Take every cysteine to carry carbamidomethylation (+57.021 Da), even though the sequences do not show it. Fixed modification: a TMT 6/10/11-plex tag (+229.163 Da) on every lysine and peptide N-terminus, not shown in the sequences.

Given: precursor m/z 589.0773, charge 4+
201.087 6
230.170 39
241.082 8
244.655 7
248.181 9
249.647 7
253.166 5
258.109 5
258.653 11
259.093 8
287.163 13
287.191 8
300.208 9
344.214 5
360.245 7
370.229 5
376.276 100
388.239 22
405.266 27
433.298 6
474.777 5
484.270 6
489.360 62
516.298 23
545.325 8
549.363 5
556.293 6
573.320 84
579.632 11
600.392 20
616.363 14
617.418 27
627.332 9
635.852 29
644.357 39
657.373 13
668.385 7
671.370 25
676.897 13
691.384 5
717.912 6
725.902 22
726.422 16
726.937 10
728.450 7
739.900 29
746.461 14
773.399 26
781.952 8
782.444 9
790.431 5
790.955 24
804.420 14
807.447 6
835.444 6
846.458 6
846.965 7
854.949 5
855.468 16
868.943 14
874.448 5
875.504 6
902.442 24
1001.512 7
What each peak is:
| m/z | ion |
|---|---|
| 201.087 | internal-AE |
| 230.170 | tag ion |
| 241.082 | internal-EE-18 |
| 258.109 | internal-EQ |
| 259.093 | internal-EE |
| 287.191 | b_1 |
| 360.245 | a_2 |
| 370.229 | b_2-18 |
| 376.276 | y_1 |
| 388.239 | b_2 |
| 489.360 | y_2 |
| 516.298 | b_3 |
| 545.325 | a_4 |
| 556.293 | b_4-17 |
| 573.320 | b_4 |
| 579.632 | b_14(3+) |
| 600.392 | y_3-17 |
| 616.363 | a_5 |
| 617.418 | y_3 |
| 627.332 | b_5-17 |
| 635.852 | b_10(2+) |
| 644.357 | b_5 |
| 668.385 | y_9-17(2+) |
| 671.370 | b_11(2+) |
| 676.897 | y_9(2+) |
| 717.912 | y_10-17(2+) |
| 728.450 | y_4-18 |
| 739.900 | b_12(2+) |
| 746.461 | y_4 |
| 773.399 | b_6 |
| 781.952 | y_11-18(2+) |
| 782.444 | y_11-17(2+) |
| 790.955 | y_11(2+) |
| 804.420 | b_13(2+) |
| 846.965 | y_12-17(2+) |
| 855.468 | y_12(2+) |
| 868.943 | b_14(2+) |
| 874.448 | a_7 |
| 875.504 | y_5 |
| 902.442 | b_7 |
| 1001.512 | b_8 |
Candidate peptides:
  GTQGAEEVLRAHEEQLK 99%
Modifications: only the fixed ones
Theoretical neutral mass: 2352.2803 Da
Mass error: -0.1 ppm
Explained intensity: 79%
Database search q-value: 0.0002
Protein: Plectin (PLEC, Q15149)
Protein's organism: Homo sapiens

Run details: The analysed material came from Homo sapiens. The sample: material: lung tissue; clinical group: never-smoker lung adenocarcinoma without EGFR or ALK alteration; extract: tryptic peptides, high-pH reversed-phase fraction, global proteome; fraction: 24. Digest: trypsin. Tandem mass spectra were obtained on Q Exactive by means of HCD fragmentation.